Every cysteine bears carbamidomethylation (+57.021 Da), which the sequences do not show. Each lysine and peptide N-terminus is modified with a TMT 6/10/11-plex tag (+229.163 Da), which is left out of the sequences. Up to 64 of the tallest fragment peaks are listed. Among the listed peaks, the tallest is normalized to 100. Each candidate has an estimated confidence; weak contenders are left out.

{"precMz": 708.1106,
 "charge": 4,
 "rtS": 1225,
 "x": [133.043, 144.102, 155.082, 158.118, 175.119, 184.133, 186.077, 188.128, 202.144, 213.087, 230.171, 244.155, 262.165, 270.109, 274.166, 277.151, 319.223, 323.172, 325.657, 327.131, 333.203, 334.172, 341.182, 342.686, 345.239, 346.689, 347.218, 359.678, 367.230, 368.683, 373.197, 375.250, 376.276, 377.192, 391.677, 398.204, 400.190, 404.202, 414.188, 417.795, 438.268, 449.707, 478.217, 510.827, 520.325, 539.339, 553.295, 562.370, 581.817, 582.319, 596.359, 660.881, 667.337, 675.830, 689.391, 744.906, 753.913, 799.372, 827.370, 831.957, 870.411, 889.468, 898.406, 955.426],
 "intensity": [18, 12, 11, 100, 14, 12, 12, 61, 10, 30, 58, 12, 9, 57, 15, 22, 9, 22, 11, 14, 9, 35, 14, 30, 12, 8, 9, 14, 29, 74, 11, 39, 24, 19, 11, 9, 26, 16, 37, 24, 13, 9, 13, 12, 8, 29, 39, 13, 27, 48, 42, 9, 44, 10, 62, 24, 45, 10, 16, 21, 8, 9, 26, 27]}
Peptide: HADNCAGPDGVEGENGGETKK (confident)
PTMs: only the fixed ones
Formula: C108[13C]12H192N31[15N]3O42S
Share of listed intensity explained: 54%
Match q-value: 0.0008
Species: Mus musculus
Measured neutral mass: 2828.413 Da
Annotation:
y1	376.276
y3²⁺	417.795
y5²⁺	510.827
y6²⁺	539.339
y7²⁺	596.359
y8²⁺	660.881
y9²⁺	689.391
y10²⁺	753.913
y12²⁺	831.957
y13²⁺	889.468
b1	367.230
b2	438.268
b3	553.295
b3²⁺	277.151
b4	667.337
b4²⁺	334.172
b5	827.370
b5²⁺	414.188
b6	898.406
b6²⁺	449.707
b7	955.426
b7²⁺	478.217
y10-H2O²⁺	744.906
b4-NH3²⁺	325.657
a5	799.372
a6	870.411
int GP	155.082
int PD	213.087
int GPD	270.109
int GPDG	327.131
imm. C(cam)	133.043
tag ion	230.171

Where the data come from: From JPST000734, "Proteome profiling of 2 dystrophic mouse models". This sample is of Mus musculus origin. Conditions of this sample: strain: C57BL/6 background; material: tibialis anterior muscle; health: mixed: healthy and Duchenne muscular dystrophy models; time: 16 weeks of age; multiplexed genotypes: wild type, mdx, mdx52 (3 mice each); fraction: IEF fraction 50. Proteolytic enzyme: trypsin. Mass spectrometer: Q Exactive. Fragmentation method: HCD.